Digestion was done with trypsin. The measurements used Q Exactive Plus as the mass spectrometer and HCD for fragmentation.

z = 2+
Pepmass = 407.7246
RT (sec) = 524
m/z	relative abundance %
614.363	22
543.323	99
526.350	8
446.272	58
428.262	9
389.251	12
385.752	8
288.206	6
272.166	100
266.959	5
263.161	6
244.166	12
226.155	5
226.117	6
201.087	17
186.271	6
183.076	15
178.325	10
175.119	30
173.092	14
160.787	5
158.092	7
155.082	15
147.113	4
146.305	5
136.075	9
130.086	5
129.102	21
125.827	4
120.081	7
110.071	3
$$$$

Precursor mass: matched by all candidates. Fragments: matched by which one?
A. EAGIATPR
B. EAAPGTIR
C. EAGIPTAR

Pick B, EAAPGTIR.

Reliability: secure, 99%
Peak labels: 155.082 [internal-PG], 158.092 [y1-17], 173.092 [a2], 175.119 [y1], 183.076 [b2-18], 201.087 [b2], 226.117 [internal-APG], 263.161 [y5-18^2+], 272.166 [y5^2+], 288.206 [y2], 389.251 [y3], 428.262 [y4-18], 446.272 [y4], 543.323 [y5], 614.363 [y6]